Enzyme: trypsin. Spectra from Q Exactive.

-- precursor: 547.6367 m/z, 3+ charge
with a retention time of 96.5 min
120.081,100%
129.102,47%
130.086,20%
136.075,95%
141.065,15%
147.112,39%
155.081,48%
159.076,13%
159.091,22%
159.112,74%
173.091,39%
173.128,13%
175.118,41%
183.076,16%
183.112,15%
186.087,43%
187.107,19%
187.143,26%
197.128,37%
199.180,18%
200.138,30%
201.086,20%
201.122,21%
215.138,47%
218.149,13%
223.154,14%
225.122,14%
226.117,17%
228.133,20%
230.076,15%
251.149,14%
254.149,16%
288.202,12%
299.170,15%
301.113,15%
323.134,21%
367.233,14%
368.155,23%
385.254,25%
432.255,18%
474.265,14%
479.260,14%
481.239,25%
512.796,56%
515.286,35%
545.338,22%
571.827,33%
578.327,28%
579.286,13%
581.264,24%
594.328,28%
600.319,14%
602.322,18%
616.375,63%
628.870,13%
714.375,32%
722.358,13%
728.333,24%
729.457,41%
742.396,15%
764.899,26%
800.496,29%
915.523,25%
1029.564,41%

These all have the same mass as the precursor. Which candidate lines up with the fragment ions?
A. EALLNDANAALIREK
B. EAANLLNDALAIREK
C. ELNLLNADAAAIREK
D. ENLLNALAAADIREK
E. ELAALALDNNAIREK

Candidate B.

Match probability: 99%
Fragment ions: 129.102 is y1-H2O+; 130.086 is y1-NH3+; 147.112 is y1+; 173.091 is a2+; 183.076 is b2-H2O+; 201.086 is b2+; 299.170 is internal-ANL; 301.113 is internal-NDA; 368.155 is b4-H2O+; 432.255 is y3+; 481.239 is b5-H2O+; 515.286 is y9++; 545.338 is y4+; 571.827 is y10++; 594.328 is b6-H2O+; 616.375 is y5+; 729.457 is y6+; 800.496 is y7+; 915.523 is y8+; 1029.564 is y9+